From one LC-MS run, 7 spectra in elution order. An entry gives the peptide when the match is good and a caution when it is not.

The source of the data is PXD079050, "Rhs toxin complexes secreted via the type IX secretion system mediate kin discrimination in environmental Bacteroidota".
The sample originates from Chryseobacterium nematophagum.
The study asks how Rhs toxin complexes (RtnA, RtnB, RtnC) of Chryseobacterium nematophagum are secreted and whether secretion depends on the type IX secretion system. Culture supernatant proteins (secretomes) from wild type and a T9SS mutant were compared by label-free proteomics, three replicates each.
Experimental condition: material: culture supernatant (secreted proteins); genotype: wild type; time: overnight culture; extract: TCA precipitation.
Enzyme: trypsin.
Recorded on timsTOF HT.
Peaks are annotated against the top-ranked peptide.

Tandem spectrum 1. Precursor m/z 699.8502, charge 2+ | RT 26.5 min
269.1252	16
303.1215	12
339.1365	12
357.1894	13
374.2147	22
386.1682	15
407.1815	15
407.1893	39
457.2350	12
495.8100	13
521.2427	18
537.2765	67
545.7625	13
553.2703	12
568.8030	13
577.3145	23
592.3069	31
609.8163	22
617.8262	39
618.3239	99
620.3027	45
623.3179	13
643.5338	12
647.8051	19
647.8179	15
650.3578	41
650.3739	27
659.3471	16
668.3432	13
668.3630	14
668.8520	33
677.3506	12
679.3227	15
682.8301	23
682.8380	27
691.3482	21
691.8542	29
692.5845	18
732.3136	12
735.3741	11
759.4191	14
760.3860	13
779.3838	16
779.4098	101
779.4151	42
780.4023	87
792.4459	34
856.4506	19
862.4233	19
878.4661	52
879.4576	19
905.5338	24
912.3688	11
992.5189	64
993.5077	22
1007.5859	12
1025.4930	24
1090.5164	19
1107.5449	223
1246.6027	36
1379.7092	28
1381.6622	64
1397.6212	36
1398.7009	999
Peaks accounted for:
m/z 1398.7009: precursor
m/z 1107.5449: y9
m/z 779.4098: y6
m/z 618.3239: y10++
m/z 537.2765: y4
m/z 992.5189: y8
m/z 878.4661: y7
m/z 620.3027: b5
m/z 650.3578: y5
m/z 407.1893: b3
m/z 592.3069: a5
m/z 691.8542: precursor-NH3++ iso1
m/z 1025.4930: b8
m/z 609.8163: y10-NH3++
m/z 374.2147: y3
m/z 691.3482: precursor-NH3++
m/z 862.4233: b7
m/z 1090.5164: y9-NH3
m/z 521.2427: b4
m/z 357.1894: y3-NH3
m/z 545.7625: y9-NH3++
m/z 732.3136: b6-NH3
Sequence: YKDNVELYAQR [very strong, 99%]
Calculated monoisotopic mass: 1397.6939 Da
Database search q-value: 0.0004
Cleavage: one end was not made by the enzyme
Order not fixed by the main ion series: A9-R11

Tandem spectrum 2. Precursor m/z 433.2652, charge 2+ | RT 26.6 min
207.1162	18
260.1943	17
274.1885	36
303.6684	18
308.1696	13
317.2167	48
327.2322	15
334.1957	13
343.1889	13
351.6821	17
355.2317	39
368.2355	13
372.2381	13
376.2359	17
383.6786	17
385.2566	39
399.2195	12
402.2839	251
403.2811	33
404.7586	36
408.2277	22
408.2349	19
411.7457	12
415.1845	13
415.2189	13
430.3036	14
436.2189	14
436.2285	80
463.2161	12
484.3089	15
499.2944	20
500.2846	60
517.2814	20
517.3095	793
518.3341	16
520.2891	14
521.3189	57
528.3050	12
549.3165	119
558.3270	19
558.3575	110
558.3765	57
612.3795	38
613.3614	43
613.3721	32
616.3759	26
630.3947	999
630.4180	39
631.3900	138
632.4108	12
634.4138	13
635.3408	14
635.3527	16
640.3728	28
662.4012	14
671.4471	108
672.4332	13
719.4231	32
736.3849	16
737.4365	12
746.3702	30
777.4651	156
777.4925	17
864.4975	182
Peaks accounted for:
m/z 549.3165: b6
m/z 558.3575: y6
m/z 671.4471: y7
m/z 436.2285: b5
m/z 521.3189: a6
m/z 317.2167: y3
m/z 404.7586: y8++
m/z 719.4231: b8
m/z 408.2349: a5
m/z 484.3089: y5-NH3
m/z 430.3036: y4
m/z 662.4012: b7
m/z 308.1696: b3
Sequence: GHIGAILGK [strong, 90%]
Calculated monoisotopic mass: 864.5181 Da
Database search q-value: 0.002
Species: Chryseobacterium nematophagum
Cleavage: one end was not made by the enzyme
Order not fixed by the main ion series: G4-A5

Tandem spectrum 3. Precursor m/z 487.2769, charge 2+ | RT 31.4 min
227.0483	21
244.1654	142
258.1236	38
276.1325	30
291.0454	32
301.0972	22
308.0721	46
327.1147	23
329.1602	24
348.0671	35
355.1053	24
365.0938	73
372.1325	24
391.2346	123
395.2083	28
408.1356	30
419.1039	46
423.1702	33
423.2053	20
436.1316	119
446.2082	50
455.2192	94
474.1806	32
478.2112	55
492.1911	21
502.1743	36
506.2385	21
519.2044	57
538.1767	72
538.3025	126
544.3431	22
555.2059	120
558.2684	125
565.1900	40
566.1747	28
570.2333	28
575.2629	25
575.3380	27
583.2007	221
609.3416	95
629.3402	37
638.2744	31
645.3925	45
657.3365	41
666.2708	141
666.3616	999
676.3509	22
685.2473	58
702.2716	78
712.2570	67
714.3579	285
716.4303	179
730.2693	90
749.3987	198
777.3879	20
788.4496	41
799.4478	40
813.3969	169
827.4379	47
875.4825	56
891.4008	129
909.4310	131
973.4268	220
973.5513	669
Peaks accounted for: -
Sequence: no confident match

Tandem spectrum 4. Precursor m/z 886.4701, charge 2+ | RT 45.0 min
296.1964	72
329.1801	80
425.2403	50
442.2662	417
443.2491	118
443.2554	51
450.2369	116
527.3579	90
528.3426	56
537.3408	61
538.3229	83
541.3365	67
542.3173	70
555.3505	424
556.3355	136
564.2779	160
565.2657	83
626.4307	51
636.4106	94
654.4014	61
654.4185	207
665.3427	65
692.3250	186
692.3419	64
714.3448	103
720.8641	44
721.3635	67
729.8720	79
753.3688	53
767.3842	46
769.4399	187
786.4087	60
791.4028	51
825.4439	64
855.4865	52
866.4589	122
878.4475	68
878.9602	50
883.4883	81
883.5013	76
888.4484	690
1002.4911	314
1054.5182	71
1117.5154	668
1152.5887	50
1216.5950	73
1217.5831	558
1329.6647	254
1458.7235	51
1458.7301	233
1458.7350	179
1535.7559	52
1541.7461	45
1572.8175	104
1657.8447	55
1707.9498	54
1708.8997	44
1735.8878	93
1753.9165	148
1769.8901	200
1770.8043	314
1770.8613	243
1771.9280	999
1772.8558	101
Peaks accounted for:
m/z 888.4484: y8
m/z 1117.5154: y10
m/z 555.3505: b5
m/z 442.2662: b4
m/z 1002.4911: y9
m/z 1329.6647: y12
m/z 654.4185: b6
m/z 769.4399: b7
m/z 564.2779: y5
m/z 866.4589: b8-NH3
m/z 450.2369: y4
m/z 636.4106: b6-H2O
m/z 538.3229: b5-NH3
m/z 883.4883: b8
m/z 329.1801: internal SLQ
m/z 1216.5950: y11
m/z 296.1964: b3-H2O
m/z 721.3635: y13-NH3++ iso1
m/z 665.3427: y12++
m/z 692.3419: y6
m/z 537.3408: b5-H2O
m/z 1657.8447: y15
m/z 855.4865: a8
m/z 791.4028: y7
m/z 1152.5887: y11-CH4SO
m/z 425.2403: b4-NH3
m/z 720.8641: y13-NH3++
Sequence: LSLQIVDNPVQNGM(ox)VK selected as M+1 [strong, 90%]
Calculated monoisotopic mass: 1769.9346 Da
Order not fixed by the main ion series: S2-Q4, G13-K16

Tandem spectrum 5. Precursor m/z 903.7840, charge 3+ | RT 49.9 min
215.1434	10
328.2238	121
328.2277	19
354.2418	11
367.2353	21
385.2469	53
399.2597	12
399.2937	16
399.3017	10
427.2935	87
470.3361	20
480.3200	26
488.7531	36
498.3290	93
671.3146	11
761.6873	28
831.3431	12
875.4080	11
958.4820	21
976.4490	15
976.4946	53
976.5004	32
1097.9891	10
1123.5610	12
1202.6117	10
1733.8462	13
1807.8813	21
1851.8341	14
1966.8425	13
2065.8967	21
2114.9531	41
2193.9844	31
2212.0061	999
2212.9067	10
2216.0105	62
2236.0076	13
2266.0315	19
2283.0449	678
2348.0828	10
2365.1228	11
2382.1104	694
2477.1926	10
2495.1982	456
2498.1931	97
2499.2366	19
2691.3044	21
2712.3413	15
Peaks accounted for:
m/z 2212.0061: y18
m/z 2382.1104: y20
m/z 2283.0449: y19
m/z 2495.1982: y21
m/z 328.2238: b3
m/z 498.3290: b5
m/z 427.2935: b4
m/z 976.4946: y8
m/z 2114.9531: y17
m/z 488.7531: y8++
m/z 2193.9844: y18-H2O
m/z 480.3200: b5-H2O
m/z 958.4820: y8-H2O
m/z 470.3361: a5
m/z 2266.0315: y19-NH3
m/z 976.4490: y16++
m/z 1733.8462: b15
m/z 1123.5610: y9
m/z 875.4080: y14++
m/z 1202.6117: y10-H2O
m/z 2477.1926: y21-H2O
m/z 1097.9891: y18-NH3++
Sequence: TLIVAPYTTHC(cam)YS(-h2o)PFPTQC(cam)LMVK [very weak, 25%]; or TLIVAPYT(-h2o)THC(cam)YSPFPTQC(cam)LMVK [very weak, 5%]; or TLIVAPYTT(-h2o)HC(cam)YSPFPTQC(cam)LMVK [very weak, 5%]

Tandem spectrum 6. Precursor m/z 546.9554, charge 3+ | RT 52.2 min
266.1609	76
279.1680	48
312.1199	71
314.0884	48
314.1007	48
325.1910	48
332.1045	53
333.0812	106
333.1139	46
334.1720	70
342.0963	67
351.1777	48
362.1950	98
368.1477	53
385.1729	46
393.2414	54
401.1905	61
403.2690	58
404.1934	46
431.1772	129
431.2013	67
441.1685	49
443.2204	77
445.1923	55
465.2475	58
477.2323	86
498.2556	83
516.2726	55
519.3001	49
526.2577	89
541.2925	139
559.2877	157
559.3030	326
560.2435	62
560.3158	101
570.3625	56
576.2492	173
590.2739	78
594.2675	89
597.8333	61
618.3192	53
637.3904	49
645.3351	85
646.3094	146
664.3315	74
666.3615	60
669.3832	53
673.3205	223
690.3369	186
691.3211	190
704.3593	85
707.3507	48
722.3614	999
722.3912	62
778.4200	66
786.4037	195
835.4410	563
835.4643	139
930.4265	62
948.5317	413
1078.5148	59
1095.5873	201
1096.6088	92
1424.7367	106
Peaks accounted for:
m/z 722.3614: y6
m/z 835.4410: y7
m/z 948.5317: y8
m/z 559.3030: y5
m/z 673.3205: b6-H2O
m/z 1095.5873: y9
m/z 786.4037: b7-H2O
m/z 691.3211: b6
m/z 431.1772: internal TN(deam)DV
m/z 1424.7367: y12
m/z 526.2577: b5-H2O
m/z 704.3593: y12-NH3++
m/z 266.1609: y2-H2O
m/z 597.8333: y10++
m/z 445.1923: b4
Sequence: LTN(deam)DVFLLYGAFHK [strong, 95%]
Calculated monoisotopic mass: 1637.8453 Da
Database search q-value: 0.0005
Species: Chryseobacterium nematophagum
Order not fixed by the main ion series: L1-T2, N3-D4, G10-K14

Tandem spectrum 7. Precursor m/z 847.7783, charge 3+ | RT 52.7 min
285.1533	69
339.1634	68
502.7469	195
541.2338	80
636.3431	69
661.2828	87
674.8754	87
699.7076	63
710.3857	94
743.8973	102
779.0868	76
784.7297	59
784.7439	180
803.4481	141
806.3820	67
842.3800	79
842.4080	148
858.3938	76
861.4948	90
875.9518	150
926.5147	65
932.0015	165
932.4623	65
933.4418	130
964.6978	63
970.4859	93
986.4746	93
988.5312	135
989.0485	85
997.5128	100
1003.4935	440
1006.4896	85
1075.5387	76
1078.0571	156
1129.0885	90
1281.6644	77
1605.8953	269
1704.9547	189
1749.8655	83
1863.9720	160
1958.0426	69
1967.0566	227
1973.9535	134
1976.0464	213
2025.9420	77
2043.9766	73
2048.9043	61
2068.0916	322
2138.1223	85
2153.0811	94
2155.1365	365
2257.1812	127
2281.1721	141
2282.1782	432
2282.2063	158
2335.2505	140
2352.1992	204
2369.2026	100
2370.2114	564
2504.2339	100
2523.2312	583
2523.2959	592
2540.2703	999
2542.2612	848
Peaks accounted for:
m/z 2370.2114: y21
m/z 2155.1365: y19
m/z 2068.0916: y18
m/z 1605.8953: y14
m/z 1967.0566: y17
m/z 2352.1992: y21-H2O
m/z 1704.9547: y15
m/z 1078.0571: y19++
m/z 803.4481: y14++
m/z 710.3857: y6
m/z 2138.1223: y19-NH3
m/z 285.1533: b3
m/z 926.5147: y16++
Sequence: AVNTSTDFVIQLDNAIKN(deam)SYVVK selected as M+1 [weak, 55%]; or AVN(deam)TSTDFVIQLDNAIKN(deam)SYVVK [very weak, 10%]